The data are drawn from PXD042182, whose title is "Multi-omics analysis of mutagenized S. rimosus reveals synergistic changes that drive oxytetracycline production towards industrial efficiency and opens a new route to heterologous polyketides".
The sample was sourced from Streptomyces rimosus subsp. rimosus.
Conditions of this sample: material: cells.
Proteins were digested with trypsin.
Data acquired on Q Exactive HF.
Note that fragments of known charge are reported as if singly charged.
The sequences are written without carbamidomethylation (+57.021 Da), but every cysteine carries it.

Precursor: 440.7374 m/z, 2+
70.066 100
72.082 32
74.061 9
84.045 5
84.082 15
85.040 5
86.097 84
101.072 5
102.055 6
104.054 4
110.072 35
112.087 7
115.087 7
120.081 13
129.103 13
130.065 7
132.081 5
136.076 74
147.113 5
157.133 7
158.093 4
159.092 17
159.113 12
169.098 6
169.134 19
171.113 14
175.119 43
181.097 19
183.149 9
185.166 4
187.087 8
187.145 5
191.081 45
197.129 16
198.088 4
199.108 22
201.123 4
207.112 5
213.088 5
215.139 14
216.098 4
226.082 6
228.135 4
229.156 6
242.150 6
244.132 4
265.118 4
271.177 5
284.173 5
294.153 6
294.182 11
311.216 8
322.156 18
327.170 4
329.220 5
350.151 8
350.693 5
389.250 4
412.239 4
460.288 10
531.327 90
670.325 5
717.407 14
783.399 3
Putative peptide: YWAATLR (0.98)
Modifications: none; Formula: C42H61N11O10; Monoisotopic mass: 879.4603 Da; Error: -0.0 ppm; Matched intensity: 42%; Bond coverage: 5 of 6; Protein's organism: Streptomyces rimosus; Order not fixed by the main ion series: T5-L6
Marked peaks: Imm-T (74.06), Imm-L/I (86.10), Imm-R-NH3 (112.09), Imm-Y (136.08), y1-NH3+ (158.09), Imm-W (159.09), y1+ (175.12), AAT internal (244.13), y2-NH3+ (271.18), a2+ (322.16), b2+ (350.15), y6-NH3++ (350.69), y3+ (389.25), y4+ (460.29), y5+ (531.33), y6+ (717.41)